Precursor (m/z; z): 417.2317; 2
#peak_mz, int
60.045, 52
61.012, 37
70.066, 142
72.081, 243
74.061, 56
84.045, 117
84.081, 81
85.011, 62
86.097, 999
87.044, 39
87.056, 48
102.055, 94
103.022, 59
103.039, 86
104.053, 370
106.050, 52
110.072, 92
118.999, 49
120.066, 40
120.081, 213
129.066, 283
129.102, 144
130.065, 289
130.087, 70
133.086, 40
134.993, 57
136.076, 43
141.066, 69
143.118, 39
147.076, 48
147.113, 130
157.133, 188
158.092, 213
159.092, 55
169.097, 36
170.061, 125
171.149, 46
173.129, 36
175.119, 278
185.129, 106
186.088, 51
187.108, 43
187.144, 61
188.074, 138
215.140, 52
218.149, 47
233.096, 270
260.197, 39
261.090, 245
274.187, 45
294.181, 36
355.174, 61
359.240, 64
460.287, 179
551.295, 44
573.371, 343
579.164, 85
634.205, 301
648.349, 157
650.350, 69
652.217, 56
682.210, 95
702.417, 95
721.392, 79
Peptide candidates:
1) MELAKNK [0.45]
2) MELTLAR [0.20]
3) another sequence or form [0.35]
The fragments do not clearly separate these candidates.
Neutral mass: 832.449 Da
Peak annotations under the best match:
ion	m/z
imm E-H2O	84.05
imm K-NH3	84.08
imm L/I	86.10
imm N	87.06
imm E	102.06
imm M	104.05
y1-H2O	129.10
y1-NH3	130.09
y1	147.11
a2	233.10
b2	261.09
y4	460.29
y5	573.37
y6	702.42

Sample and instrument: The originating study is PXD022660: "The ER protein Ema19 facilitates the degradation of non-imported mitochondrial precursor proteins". Organisms in this study: Chlamydomonas reinhardtii and Saccharomyces cerevisiae. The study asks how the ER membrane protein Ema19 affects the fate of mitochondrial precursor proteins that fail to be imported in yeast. Sample details: material: cell lysate; medium: full medium with 2% glucose; extract: GFP-Trap co-immunoprecipitation, on-bead tryptic digest. For digestion, trypsin was used. Instrument: Q Exactive HF. Peaks come from MaxQuant's processed lists, in which most multiply charged fragments are given as 1+.